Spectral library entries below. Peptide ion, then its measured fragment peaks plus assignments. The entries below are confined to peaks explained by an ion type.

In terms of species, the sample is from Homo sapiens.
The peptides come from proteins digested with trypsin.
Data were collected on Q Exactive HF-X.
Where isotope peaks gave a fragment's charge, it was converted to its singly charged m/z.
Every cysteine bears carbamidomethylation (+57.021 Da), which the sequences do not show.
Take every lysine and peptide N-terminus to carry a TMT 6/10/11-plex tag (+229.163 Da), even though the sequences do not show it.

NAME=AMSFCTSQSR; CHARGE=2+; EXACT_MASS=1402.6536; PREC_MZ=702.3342
peak_mz	Abund	label
101.071	3	Imm-Q
112.087	4	Imm-R-NH3
120.081	5	Imm-F
133.043	4	Imm-C(cam)
158.092	5	y1-NH3
175.119	12	y1
230.170	30	tag ion
245.124	5	y2-NH3
273.212	9	a1
301.207	17	b1
432.249	6	b2
477.242	3	y4
519.280	7	b3
666.349	9	b4
826.380	8	b5
885.385	3	y7
927.426	4	b6
972.419	7	y8
1014.459	3	b7
1103.461	9	y9
1403.661	100	precursor
Match probability: 0.99

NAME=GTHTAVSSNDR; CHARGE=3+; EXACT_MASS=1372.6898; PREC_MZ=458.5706
peak_mz	Abund	label
110.071	60	Imm-H
145.098	11	int. TA-CO
158.093	14	y1-NH3
173.093	11	int. TA
175.119	65	y1
273.120	10	y2-NH3
287.193	10	b1
349.196	13	b5(2+)
360.246	11	a2
388.241	39	b2
491.222	14	y4
497.305	18	a3
525.300	100	b3
561.228	6	y5-NH3
578.255	84	y5
598.353	16	a4
608.337	82	b4-H2O
626.347	41	b4
677.323	63	y6
679.375	28	b5-H2O
748.361	39	y7
Match probability: 0.99

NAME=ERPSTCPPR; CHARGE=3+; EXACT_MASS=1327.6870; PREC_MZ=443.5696
peak_mz	Abund	label
112.087	8	Imm-R-NH3
133.043	10	Imm-C(cam)
158.093	5	y1-NH3
175.119	25	y1
230.171	16	tag ion
255.146	6	y2-NH3
258.161	8	b2(2+)
272.172	15	y2
352.199	11	y3-NH3
359.215	5	b1
369.226	21	y3
498.289	18	b2-NH3
529.255	10	y4
630.304	6	y5
682.372	4	b4-NH3
717.336	5	y6
772.453	7	a5
800.448	8	b5
814.390	16	y7
932.484	21	a6
942.468	4	b6-H2O
960.480	32	b6
970.490	4	y8
1328.696	100	precursor
Match probability: 0.99

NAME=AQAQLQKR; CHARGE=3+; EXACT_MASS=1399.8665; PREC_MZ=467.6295
peak_mz	Abund	label
101.071	9	Imm-Q
112.087	9	Imm-R-NH3
158.092	14	y1-NH3
175.119	96	y1
230.170	43	tag ion
301.207	6	b1
429.266	12	b2
500.303	9	b3
600.367	9	a4
628.362	10	b4
1100.674	5	y7
1400.874	100	precursor
Match probability: 0.98